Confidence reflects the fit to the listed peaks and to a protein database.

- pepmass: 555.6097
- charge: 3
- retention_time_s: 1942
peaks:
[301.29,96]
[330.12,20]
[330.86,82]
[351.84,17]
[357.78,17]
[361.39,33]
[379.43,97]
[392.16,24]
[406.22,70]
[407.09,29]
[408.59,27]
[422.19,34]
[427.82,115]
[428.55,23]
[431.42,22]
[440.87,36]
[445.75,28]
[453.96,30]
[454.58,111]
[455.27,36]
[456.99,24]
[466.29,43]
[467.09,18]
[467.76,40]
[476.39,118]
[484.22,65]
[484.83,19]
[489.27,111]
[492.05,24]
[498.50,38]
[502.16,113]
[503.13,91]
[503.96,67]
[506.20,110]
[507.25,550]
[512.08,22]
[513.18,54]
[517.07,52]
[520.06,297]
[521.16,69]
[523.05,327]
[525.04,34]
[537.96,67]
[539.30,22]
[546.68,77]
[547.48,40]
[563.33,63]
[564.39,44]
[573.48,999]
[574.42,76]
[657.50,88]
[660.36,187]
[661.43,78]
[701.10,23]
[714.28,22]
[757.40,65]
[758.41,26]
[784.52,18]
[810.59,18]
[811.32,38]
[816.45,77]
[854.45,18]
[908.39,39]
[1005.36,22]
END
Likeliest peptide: S[+79.9663]PSPAPPPPPPPPPPR
Reliability: 60%
Close rivals: SPS[+79.9663]PAPPPPPPPPPPR (35%)
The peaks do not settle the modification site.
Source protein: Serine/arginine repetitive matrix protein 1 (Srrm1, Q52KI8); Position in protein: 572-587; Organism: Mus musculus; Precursor neutral mass: 1663.807 Da
Explained peaks, assuming the first:
  573.48 y11²⁺
  523.05 p-H3PO4³⁺
  520.06 b5
  660.36 y6
  476.39 y9²⁺
  427.82 y8²⁺
  502.16 b5-H2O
  454.58 b10-H3PO4²⁺ or b9²⁺
  379.43 y7²⁺
  657.50 y13²⁺
  330.86 y6²⁺
  661.43 y6+i
  521.16 b5+i
  757.40 y7
  563.33 y5
  466.29 y4
  908.39 b9
  811.32 b8
  525.04 y10²⁺
  422.19 b5-H3PO4
  758.41 y7+i
  701.10 y14²⁺
  1005.36 b10
  714.28 b7
  467.09 y4+i
  854.45 y8

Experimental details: This sample is of Mus musculus origin. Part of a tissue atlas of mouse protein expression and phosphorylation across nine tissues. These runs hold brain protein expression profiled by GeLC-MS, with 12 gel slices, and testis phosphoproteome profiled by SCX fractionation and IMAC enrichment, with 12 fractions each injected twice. Recorded for this sample: run type: fraction series; material: testis; extract: phosphopeptides, SCX-IMAC enrichment; fraction: 4. Peptides were produced with trypsin as the protease. Mass spectrometer: LTQ Orbitrap. Fragmentation method: CID. MS2 resolution: low (0.5 m/z tolerance).